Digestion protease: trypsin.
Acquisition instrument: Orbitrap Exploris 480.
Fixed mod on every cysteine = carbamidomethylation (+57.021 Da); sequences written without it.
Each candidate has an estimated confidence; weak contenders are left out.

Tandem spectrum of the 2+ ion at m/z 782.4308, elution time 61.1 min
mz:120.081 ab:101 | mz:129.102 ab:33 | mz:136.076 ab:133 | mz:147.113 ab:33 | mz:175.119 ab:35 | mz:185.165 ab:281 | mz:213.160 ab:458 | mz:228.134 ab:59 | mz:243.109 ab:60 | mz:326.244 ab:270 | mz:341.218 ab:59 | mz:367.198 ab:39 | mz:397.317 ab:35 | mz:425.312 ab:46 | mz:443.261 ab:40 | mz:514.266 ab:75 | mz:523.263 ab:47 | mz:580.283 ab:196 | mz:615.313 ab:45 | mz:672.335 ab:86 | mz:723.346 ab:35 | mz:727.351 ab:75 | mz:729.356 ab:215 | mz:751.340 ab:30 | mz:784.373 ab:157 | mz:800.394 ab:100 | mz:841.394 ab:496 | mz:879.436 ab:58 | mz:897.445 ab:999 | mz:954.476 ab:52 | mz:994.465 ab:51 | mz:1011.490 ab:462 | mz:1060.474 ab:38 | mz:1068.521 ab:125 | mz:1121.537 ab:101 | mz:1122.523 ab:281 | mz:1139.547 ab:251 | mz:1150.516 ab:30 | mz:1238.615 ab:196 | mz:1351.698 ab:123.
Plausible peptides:
1) LVLVQNPAGGTFGYK	near certain
Formula: C73H114N18O20; Bond coverage: 12 of 14; Precursor neutral mass: 1562.847 Da; Order taken from the database: L1-V2, G13-Y14
Peak labels:
ion	m/z
y9+	897.445
y10+	1011.490
b2+	213.160
a2+	185.165
y11-NH3+	1122.523
b3+	326.244
y11+	1139.547
y7+	729.356
y12+	1238.615
immonium Y	136.076
y13+	1351.698
immonium F	120.081
y11-H2O+	1121.537
y8+	800.394
y6+	672.335
y4+	514.266
internal QN	243.109
internal LVQ	341.218
internal VQ	228.134
y9-H2O+	879.436
y10-NH3+	994.465
b4+	425.312
y5+	615.313
y3+	367.198
a4+	397.317
y1-H2O+	129.102
y1+	147.113